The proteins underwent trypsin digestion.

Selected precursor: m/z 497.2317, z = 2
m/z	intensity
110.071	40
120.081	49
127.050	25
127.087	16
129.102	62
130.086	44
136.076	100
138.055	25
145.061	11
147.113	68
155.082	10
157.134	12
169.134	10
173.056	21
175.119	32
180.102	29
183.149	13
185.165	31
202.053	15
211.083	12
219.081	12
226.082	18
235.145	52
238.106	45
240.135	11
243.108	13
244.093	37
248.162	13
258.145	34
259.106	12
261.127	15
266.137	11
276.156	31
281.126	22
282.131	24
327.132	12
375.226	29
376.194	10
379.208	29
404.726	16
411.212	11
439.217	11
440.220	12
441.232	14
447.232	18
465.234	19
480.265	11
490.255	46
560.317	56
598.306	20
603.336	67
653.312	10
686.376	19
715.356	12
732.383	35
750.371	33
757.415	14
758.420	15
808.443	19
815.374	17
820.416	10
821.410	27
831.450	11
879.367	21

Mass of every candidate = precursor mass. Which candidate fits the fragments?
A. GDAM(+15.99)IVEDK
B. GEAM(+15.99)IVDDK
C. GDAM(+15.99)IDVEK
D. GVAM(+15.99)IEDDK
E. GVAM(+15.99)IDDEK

It is C, GDAM(+15.99)IDVEK.

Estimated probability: 99%
Fragment matches: 147.113 y1 +K; 276.156 y2 +E; 375.226 y3 +V; 490.255 y4 +D; 603.336 y5 +I; 750.371 y6 +M(+15.99); 821.410 y7 +A; 411.212 y7(2+); 173.056 b2 +GD; 244.093 b3 +A; 129.102 y1-H2O; 130.086 y1-NH3; 258.145 y2-H2O; 686.376 y6-CH4SO; 757.415 y7-CH4SO; 379.208 y7-CH4SO(2+); 226.082 b3-H2O; 327.132 b4-CH4SO; 145.061 a2; 465.234 p-CH4SO(2+)